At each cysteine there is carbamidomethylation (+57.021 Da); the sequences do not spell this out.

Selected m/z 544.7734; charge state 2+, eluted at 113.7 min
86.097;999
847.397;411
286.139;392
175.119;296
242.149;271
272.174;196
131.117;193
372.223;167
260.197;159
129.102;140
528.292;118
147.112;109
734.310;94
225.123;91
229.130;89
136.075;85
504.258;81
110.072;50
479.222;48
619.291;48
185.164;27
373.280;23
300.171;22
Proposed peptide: LQLDDMTPR - 99%
Modifications: none
Chemical formula: C45H77N13O16S
Intensity explained: 62%
Backbone bonds with an ion: 6 of 8
Protein: DNA mismatch repair protein MutS (mutS, Q88ME7)
Residues: 836-844
Taxon: Pseudomonas putida
Neutral mass: 1087.532 Da
Stretches of unproven order: L1-Q2, M6-T7
Matched peaks: 86.097 (imm. L/I), 175.119 (y1), 225.123 (b2-NH3), 242.149 (b2), 272.174 (y2), 479.222 (y8-H2O 2+), 504.258 (y4), 619.291 (y5), 734.310 (y6), 847.397 (y7)

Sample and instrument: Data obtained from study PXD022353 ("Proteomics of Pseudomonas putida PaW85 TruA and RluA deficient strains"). Source species: Pseudomonas putida KT2440. The protease here was trypsin. Instrument: LTQ Orbitrap XL.